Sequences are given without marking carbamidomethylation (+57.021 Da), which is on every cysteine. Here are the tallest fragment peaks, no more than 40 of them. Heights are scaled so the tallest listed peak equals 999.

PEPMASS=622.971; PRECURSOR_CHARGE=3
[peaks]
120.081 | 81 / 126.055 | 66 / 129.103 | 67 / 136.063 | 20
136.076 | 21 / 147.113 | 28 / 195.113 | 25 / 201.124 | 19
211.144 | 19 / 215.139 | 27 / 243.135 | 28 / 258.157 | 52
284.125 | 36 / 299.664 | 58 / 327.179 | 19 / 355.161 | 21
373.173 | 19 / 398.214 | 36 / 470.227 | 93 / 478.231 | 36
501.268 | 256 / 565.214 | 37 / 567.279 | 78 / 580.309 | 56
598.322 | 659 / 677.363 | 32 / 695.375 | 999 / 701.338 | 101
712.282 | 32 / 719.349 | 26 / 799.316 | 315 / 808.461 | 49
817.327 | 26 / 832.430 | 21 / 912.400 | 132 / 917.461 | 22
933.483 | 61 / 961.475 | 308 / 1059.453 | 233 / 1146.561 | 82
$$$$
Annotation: y1 147.113, y5 501.268, y6 598.322, y6++ 299.664, y7 695.375, y8 808.461, b2 258.157, b7 817.327, b9 1059.453, y1-H2O 129.103, y2-NH3 201.124, y6-H2O 580.309, y7-H2O 677.363, b3-H3PO4 327.179, b4-H3PO4 398.214, b5-H2O 565.214, b6-H2O 712.282, b7-H3PO4 719.349, b7-H2O 799.316, b8-H3PO4 832.430, b8-H2O 912.400, b9-H3PO4 961.475, PP internal 195.113, LP internal 211.144, IE-CO internal 215.139, IE internal 243.135, PGE internal 284.125, PGEA internal 355.161, PPPGE internal 478.231, imm(F) 120.081
Hits:
1) RTS[Phospho]ASFSIELPPPGEAK 90%
2) RT[Phospho]SASFSIELPPPGEAK 5%
PTMs: phosphorylation on S3; Calculated monoisotopic mass: 1865.8924 Da; Explained intensity: 87%; Source protein: G-protein coupled receptors family 1 profile domain-containing protein (A0A913X7H3); Residues: 318-334; Observed mass: 1865.891 Da

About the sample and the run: This one is from Exaiptasia diaphana. Phosphoproteomics of the sea anemone Aiptasia comparing aposymbiotic (symbiont-free) and symbiotic anemones. Sample details: material: whole anemones; extract: TiO2 phosphopeptide enrichment after high pH fractionation. The peptides come from proteins digested with trypsin. Where isotope peaks gave a fragment's charge, it was converted to its singly charged m/z.